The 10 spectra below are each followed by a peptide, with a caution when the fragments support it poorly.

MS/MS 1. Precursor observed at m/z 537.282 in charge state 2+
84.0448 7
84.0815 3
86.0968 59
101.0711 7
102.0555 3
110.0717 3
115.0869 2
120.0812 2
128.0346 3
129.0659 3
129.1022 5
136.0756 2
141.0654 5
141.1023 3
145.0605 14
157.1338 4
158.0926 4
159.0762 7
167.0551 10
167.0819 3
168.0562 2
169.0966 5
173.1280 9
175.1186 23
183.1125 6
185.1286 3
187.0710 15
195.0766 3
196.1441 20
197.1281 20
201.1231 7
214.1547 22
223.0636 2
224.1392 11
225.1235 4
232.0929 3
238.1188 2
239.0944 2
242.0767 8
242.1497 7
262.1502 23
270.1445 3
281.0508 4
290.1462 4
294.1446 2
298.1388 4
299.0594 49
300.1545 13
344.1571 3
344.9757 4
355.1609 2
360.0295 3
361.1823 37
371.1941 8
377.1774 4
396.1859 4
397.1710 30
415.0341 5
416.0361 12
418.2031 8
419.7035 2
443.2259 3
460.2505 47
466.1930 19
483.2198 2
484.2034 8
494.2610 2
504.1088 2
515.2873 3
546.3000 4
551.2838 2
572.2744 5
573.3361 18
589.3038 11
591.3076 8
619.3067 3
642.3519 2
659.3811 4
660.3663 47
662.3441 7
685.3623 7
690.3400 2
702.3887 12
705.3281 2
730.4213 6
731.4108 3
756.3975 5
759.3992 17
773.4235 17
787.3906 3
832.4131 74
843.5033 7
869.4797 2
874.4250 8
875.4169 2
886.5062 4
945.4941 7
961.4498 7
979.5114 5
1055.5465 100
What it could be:
1. QLDGVLSS(+27.99)AR [high, 85%]
Modified residues: formylation on S8 | Share of listed intensity explained: 34% | Precursor neutral mass: 1072.549 Da
Matched peaks: 84.0448 -> imm(Q-NH3), 86.0968 -> imm(L/I), 101.0711 -> a1, 158.0926 -> y1-NH3, 175.1186 -> y1, 214.1547 -> a2, 224.1392 -> b2-H2O, 225.1235 -> b2-NH3, 242.1497 -> b2, 344.1571 -> y3-NH3, 361.1823 -> y3, 396.1859 -> b4-H2O, 397.1710 -> b4-NH3, 642.3519 -> y6-H2O, 660.3663 -> y6, 832.4131 -> y8, 945.4941 -> y9

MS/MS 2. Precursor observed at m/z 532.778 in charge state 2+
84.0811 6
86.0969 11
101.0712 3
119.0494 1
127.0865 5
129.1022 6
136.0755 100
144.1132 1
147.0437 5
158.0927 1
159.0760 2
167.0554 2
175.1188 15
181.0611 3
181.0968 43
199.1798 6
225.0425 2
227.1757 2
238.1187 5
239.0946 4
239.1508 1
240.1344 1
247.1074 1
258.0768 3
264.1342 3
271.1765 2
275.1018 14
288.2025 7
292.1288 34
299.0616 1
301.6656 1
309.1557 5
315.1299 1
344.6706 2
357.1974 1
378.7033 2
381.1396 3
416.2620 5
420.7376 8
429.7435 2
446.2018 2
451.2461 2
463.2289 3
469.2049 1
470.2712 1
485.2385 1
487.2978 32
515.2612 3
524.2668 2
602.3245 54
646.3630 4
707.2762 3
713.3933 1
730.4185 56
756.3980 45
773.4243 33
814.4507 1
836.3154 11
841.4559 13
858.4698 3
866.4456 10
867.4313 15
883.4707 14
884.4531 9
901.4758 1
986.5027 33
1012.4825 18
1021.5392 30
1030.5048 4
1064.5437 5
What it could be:
1. YQK(+43.01)DAQIR [high, 90%]
Modified residues: carbamylation on K3 | Share of listed intensity explained: 55% | Precursor neutral mass: 1063.541 Da
Matched peaks: 86.0969 -> imm(L/I), 101.0712 -> imm(Q), 136.0755 -> imm(Y), 158.0927 -> y1-NH3, 175.1188 -> y1, 264.1342 -> a2, 271.1765 -> y2-NH3, 275.1018 -> b2-NH3, 288.2025 -> y2, 292.1288 -> b2, 301.6656 -> y5²⁺, 315.1299 -> internal-DAQ, 378.7033 -> y6-NH3²⁺, 416.2620 -> y3, 446.2018 -> b3-NH3, 451.2461 -> y7²⁺, 463.2289 -> b3, 470.2712 -> y4-NH3, 487.2978 -> y4, 524.2668 -> prec-NH3²⁺, 602.3245 -> y5, 756.3980 -> y6-NH3, 773.4243 -> y6, 883.4707 -> y7-H2O, 884.4531 -> y7-NH3, 901.4758 -> y7, 1064.5437 -> prec

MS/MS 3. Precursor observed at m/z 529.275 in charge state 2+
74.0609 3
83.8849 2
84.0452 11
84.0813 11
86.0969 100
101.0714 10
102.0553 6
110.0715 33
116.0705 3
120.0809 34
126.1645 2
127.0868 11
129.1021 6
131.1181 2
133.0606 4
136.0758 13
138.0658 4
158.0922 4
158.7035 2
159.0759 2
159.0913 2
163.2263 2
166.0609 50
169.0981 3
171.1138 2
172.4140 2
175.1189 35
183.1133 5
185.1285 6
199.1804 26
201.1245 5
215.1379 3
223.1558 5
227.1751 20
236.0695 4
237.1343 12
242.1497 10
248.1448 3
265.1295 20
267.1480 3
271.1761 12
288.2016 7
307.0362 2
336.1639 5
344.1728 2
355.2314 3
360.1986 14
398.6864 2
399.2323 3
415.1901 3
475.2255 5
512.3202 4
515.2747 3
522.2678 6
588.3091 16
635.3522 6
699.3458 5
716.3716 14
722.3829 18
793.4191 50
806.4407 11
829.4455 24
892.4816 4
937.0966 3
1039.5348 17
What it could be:
1. (+27.99)-HVASLFAER [high, 85%]
Modified residues: formylation on the N-terminus | Share of listed intensity explained: 57% | Precursor neutral mass: 1056.535 Da
Matched peaks: 84.0452 -> imm(E-H2O), 86.0969 -> imm(L/I), 102.0553 -> imm(E), 110.0715 -> imm(H), 120.0809 -> imm(F), 138.0658 -> a1, 158.0922 -> y1-NH3, 159.0759 -> internal-AS, 166.0609 -> b1, 171.1138 -> internal-VA, 175.1189 -> y1, 183.1133 -> internal-SL-H2O, 201.1245 -> internal-SL, 237.1343 -> a2, 265.1295 -> b2, 336.1639 -> b3, 522.2678 -> y4, 635.3522 -> y5, 722.3829 -> y6, 793.4191 -> y7, 892.4816 -> y8

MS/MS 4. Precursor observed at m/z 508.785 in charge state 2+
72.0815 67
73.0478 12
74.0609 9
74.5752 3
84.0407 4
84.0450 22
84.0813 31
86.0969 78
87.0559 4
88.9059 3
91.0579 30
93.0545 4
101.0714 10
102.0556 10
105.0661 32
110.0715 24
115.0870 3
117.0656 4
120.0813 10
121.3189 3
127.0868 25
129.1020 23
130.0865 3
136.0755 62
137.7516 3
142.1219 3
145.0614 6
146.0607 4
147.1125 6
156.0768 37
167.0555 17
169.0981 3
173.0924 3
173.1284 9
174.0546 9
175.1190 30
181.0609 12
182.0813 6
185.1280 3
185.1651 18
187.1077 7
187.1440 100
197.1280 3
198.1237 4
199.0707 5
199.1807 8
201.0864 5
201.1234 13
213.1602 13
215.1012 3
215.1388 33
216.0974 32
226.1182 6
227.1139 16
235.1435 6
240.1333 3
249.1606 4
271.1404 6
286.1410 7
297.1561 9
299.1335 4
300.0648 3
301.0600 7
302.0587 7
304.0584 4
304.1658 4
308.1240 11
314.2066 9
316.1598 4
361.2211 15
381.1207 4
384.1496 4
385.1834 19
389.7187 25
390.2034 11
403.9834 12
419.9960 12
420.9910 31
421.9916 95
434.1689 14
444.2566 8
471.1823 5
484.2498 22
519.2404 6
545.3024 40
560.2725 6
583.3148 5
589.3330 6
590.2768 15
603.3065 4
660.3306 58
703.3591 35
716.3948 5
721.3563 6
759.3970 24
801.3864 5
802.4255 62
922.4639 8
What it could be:
1. TIVLAEAGDK [high, 90%]
Modified residues: none | Share of listed intensity explained: 33% | Precursor neutral mass: 1015.555 Da
Matched peaks: 72.0815 -> imm(V), 74.0609 -> a1, 84.0450 -> imm(E-H2O), 84.0813 -> imm(K-NH3), 86.0969 -> imm(L/I), 102.0556 -> imm(E), 129.1020 -> y1-H2O, 130.0865 -> y1-NH3, 147.1125 -> y1, 187.1440 -> a2, 197.1280 -> b2-H2O, 215.1388 -> b2, 314.2066 -> b3, 519.2404 -> y5, 590.2768 -> y6, 703.3591 -> y7, 802.4255 -> y8

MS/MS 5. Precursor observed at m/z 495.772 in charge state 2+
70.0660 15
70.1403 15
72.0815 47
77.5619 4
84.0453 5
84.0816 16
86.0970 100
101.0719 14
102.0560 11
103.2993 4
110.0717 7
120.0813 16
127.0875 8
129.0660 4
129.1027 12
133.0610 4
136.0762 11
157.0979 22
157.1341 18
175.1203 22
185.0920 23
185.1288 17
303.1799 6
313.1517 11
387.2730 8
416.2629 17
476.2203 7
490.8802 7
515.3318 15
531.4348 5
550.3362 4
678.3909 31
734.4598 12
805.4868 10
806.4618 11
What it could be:
1. (+27.99)-GVQYVLQR [high, 85%]
Modified residues: formylation on the N-terminus | Share of listed intensity explained: 64% | Precursor neutral mass: 989.529 Da
Matched peaks: 72.0815 -> imm(V), 84.0453 -> imm(Q-NH3), 86.0970 -> imm(L/I), 101.0719 -> imm(Q), 136.0762 -> imm(Y), 157.0979 -> a2, 175.1203 -> y1, 185.0920 -> b2, 303.1799 -> y2, 313.1517 -> b3, 416.2629 -> y3, 476.2203 -> b4, 515.3318 -> y4, 678.3909 -> y5, 806.4618 -> y6

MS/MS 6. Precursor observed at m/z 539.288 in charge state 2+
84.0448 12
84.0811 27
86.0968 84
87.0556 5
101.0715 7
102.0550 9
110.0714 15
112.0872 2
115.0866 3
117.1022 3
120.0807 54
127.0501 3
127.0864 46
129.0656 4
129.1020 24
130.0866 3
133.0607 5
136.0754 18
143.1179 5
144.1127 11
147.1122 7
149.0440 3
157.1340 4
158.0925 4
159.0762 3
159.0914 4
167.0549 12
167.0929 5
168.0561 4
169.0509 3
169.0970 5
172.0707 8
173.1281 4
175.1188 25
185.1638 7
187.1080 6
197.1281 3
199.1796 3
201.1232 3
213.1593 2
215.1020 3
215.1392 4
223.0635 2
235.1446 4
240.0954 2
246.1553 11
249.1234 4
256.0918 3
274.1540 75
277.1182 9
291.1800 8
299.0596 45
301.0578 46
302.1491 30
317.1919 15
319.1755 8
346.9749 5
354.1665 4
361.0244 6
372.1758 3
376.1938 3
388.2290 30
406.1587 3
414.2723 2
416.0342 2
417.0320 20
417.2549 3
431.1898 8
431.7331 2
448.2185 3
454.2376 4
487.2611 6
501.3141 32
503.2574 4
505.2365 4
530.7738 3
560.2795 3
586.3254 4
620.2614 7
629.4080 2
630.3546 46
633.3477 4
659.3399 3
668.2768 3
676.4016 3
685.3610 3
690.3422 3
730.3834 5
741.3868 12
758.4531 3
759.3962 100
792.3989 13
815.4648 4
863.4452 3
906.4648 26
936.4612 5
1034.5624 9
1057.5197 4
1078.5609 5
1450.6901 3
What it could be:
1. K(+43.01)FEELAAAR [high, 90%]
Modified residues: carbamylation on K1 | Share of listed intensity explained: 49% | Precursor neutral mass: 1076.561 Da
Matched peaks: 84.0448 -> imm(E-H2O), 86.0968 -> imm(L/I), 102.0550 -> imm(E), 112.0872 -> imm(R-NH3), 120.0807 -> imm(F), 144.1127 -> a1, 158.0925 -> y1-NH3, 175.1188 -> y1, 246.1553 -> y2, 249.1234 -> internal-FE-CO, 277.1182 -> internal-FE, 291.1800 -> a2, 302.1491 -> b2-NH3, 317.1919 -> y3, 319.1755 -> b2, 354.1665 -> internal-EEL-H2O, 372.1758 -> internal-EEL, 388.2290 -> y4, 406.1587 -> internal-FEE, 431.1898 -> b3-NH3, 448.2185 -> b3, 501.3141 -> y5, 530.7738 -> prec-NH3²⁺, 630.3546 -> y6, 690.3422 -> b5, 741.3868 -> y7-H2O, 759.3962 -> y7, 906.4648 -> y8

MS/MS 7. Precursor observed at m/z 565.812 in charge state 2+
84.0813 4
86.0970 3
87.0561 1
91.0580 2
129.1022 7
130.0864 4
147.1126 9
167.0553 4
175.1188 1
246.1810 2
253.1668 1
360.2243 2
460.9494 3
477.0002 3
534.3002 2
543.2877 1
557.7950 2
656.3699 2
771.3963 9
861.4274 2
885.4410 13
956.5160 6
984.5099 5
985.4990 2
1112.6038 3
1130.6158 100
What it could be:
1. LRSE(+57.02)IDNVK [moderate, 70%]
Precursor neutral mass: 1129.609 Da
Matched peaks: 84.0813 -> imm(K-NH3), 86.0970 -> imm(L/I), 87.0561 -> imm(N), 129.1022 -> y1-H2O, 130.0864 -> y1-NH3, 147.1126 -> y1, 246.1810 -> y2, 253.1668 -> b2-NH3, 360.2243 -> y3, 543.2877 -> b4, 656.3699 -> b5, 771.3963 -> b6, 861.4274 -> y7, 885.4410 -> b7, 956.5160 -> a8, 984.5099 -> b8, 1130.6158 -> prec

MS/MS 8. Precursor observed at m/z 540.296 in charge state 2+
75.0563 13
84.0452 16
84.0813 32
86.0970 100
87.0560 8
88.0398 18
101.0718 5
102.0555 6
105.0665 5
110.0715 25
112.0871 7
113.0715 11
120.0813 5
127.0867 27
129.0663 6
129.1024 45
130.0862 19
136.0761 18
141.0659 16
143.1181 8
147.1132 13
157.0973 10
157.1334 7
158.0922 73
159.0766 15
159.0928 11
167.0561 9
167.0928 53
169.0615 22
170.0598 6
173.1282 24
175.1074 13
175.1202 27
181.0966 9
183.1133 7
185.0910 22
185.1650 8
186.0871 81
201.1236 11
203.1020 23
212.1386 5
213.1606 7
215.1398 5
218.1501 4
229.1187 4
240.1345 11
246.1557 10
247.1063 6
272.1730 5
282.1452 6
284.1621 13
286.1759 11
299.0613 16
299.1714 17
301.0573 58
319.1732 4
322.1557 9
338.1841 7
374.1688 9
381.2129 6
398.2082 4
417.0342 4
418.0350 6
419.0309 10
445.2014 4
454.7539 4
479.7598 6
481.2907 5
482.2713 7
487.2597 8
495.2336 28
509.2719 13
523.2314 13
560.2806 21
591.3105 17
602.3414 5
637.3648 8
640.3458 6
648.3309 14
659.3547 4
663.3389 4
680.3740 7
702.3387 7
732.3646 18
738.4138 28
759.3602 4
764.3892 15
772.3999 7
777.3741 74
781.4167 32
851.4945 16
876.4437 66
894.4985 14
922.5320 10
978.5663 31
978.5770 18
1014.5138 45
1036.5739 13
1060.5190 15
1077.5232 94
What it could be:
1. NALTK(+43.01)QYAK [high, 90%]
Modified residues: carbamylation on K5 | Share of listed intensity explained: 32% | Precursor neutral mass: 1078.577 Da
Matched peaks: 84.0452 -> imm(Q-NH3), 84.0813 -> imm(K-NH3), 86.0970 -> imm(L/I), 87.0560 -> a1, 101.0718 -> imm(Q), 129.1024 -> y1-H2O, 130.0862 -> y1-NH3, 136.0761 -> imm(Y), 147.1132 -> y1, 158.0922 -> a2, 169.0615 -> b2-NH3, 186.0871 -> b2, 201.1236 -> y2-NH3, 218.1501 -> y2, 282.1452 -> b3-NH3, 286.1759 -> internal-ALT, 299.1714 -> b3, 381.2129 -> y3, 509.2719 -> y4, 680.3740 -> y5, 764.3892 -> y6-NH3, 781.4167 -> y6, 894.4985 -> y7

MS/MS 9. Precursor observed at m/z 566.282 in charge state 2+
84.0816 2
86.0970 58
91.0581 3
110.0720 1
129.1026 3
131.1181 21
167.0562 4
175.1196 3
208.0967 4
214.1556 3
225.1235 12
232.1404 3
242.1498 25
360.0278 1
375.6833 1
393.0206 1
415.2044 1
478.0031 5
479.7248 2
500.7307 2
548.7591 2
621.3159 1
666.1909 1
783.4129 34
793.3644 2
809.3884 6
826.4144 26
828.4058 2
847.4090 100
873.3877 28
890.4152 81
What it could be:
1. IQPGDK(+43.01)M(+15.99)AGR [high, 90%]
Modified residues: carbamylation on K6 and oxidation on M7 | Share of listed intensity explained: 56% | Precursor neutral mass: 1130.549 Da
Matched peaks: 86.0970 -> imm(L/I), 175.1196 -> y1, 214.1556 -> a2, 225.1235 -> b2-NH3, 232.1404 -> y2, 242.1498 -> b2, 415.2044 -> b7²⁺, 500.7307 -> y9-H2O²⁺, 621.3159 -> y5, 793.3644 -> y7, 826.4144 -> y8-CH4SO, 873.3877 -> y8-NH3, 890.4152 -> y8

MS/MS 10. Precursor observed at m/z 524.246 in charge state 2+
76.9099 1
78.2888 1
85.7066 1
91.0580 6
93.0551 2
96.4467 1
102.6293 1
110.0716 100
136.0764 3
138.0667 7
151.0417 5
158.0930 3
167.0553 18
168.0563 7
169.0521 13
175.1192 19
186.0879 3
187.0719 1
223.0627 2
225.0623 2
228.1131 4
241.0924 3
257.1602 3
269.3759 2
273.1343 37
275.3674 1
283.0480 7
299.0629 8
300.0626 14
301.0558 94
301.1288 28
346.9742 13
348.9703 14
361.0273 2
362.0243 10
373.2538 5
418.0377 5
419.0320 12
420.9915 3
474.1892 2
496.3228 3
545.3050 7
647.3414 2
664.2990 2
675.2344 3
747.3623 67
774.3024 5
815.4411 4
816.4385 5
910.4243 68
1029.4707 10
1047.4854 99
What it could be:
1. HYSDD(+57.02)VVR [moderate, 70%]
Precursor neutral mass: 1046.477 Da
Matched peaks: 110.0716 -> imm(H), 136.0764 -> imm(Y), 158.0930 -> y1-NH3, 175.1192 -> y1, 257.1602 -> y2-NH3, 273.1343 -> a2, 301.1288 -> b2, 373.2538 -> y3, 545.3050 -> y4, 675.2344 -> b5, 747.3623 -> y6, 774.3024 -> b6, 910.4243 -> y7, 1047.4854 -> prec

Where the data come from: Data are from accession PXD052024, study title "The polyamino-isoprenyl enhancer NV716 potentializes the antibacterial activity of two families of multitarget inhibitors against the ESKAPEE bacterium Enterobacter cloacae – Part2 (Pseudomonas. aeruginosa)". The biological material was derived from Pseudomonas aeruginosa BWHPSA046. The digesting enzyme was trypsin. The instrument used was Q Exactive Plus. Fragment m/z values are singly charged equivalents where a charge could be assigned, and as recorded otherwise.